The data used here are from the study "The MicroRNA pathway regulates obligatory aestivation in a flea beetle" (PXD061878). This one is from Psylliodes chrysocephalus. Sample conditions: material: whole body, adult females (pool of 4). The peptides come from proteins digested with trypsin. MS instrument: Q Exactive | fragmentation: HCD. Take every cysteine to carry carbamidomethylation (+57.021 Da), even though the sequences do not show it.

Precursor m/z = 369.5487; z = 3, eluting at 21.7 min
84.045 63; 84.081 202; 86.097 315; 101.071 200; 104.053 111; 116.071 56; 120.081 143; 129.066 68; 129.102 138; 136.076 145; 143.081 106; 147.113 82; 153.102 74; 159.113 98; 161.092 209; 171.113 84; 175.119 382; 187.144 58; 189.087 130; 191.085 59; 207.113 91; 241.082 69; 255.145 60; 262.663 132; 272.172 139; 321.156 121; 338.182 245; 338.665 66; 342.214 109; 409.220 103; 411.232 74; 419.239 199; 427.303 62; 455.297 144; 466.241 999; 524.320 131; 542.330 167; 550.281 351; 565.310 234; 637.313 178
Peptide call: KVNLSVGAYR
Confidence: 99%
Modified residues: none
Precursor mass error: -0.1 ppm
Backbone bonds with an ion: 7 of 9
Protein: Aspartate aminotransferase (PSYICH_LOCUS5373, A0A9P0CRM2)
Location: 30-39
Assignments:
84.081 immonium K-NH3
86.097 immonium L/I
101.071 internal-GA-CO
129.066 internal-GA
136.076 immonium Y
175.119 y1
262.663 b5-H2O²⁺
321.156 y2-NH3
338.182 y2
342.214 b3
409.220 y3
427.303 a4
455.297 b4
466.241 y4
524.320 b5-H2O
542.330 b5
565.310 y5